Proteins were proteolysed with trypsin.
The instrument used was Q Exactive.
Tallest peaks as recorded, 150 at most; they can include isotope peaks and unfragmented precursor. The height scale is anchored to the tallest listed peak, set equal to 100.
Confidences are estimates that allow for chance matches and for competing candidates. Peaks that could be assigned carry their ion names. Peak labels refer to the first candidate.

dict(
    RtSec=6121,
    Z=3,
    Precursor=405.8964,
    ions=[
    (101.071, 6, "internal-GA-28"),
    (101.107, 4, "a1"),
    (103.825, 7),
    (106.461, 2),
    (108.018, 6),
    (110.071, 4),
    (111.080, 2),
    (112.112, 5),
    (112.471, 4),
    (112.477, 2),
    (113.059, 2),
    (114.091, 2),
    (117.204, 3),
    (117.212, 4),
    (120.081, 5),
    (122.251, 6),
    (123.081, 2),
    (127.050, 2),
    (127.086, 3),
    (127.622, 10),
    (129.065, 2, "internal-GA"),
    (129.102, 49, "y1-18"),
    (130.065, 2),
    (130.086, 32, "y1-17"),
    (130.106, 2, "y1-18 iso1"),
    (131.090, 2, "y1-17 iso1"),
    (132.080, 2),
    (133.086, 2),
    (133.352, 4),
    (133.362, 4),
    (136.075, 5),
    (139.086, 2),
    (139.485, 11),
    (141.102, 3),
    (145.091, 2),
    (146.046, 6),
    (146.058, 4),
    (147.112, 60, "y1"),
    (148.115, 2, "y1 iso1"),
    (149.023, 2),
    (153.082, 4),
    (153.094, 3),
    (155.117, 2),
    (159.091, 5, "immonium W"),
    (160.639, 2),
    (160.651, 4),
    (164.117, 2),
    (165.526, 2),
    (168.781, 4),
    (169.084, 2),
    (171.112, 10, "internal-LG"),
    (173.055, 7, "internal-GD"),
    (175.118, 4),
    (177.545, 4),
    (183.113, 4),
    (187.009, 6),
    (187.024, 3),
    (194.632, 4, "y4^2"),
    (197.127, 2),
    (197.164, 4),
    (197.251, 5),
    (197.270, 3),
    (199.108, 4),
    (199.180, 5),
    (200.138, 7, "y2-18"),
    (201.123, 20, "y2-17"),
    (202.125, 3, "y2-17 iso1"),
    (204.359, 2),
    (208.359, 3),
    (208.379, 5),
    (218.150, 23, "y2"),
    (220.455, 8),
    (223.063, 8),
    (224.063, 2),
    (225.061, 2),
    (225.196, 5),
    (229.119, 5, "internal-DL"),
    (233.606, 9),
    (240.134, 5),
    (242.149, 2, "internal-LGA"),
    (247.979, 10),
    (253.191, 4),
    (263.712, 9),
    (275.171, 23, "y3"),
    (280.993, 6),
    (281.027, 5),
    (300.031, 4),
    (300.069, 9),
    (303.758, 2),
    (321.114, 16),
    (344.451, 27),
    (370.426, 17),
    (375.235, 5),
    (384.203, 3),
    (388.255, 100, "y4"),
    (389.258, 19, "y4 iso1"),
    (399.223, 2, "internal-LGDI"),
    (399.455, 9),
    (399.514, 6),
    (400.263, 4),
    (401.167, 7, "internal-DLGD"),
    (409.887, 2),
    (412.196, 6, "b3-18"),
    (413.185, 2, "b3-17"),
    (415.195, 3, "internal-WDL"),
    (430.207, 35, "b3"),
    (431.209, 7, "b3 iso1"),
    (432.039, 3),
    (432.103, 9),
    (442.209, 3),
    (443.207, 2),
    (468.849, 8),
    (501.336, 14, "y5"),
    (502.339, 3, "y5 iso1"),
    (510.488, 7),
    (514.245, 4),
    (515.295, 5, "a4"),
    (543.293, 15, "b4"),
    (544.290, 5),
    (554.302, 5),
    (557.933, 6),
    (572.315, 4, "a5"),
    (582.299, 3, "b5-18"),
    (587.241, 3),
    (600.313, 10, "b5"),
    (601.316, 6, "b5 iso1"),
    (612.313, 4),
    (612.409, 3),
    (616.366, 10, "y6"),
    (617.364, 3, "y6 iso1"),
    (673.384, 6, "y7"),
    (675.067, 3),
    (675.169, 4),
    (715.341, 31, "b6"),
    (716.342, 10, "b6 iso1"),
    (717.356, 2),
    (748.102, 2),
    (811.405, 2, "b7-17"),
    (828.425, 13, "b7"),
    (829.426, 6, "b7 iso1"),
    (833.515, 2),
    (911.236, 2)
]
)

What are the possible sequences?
{"KWDLGDILGAK": "99%"}

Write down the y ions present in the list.
y1, y2, y3, y4, y5, y6 and y7.

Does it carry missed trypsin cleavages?
The chain stayed uncut after K1, which makes 1.

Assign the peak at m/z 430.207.
The annotation at m/z 430.207 is b3, which stands for the first 3 residues (KWD), charge 1+.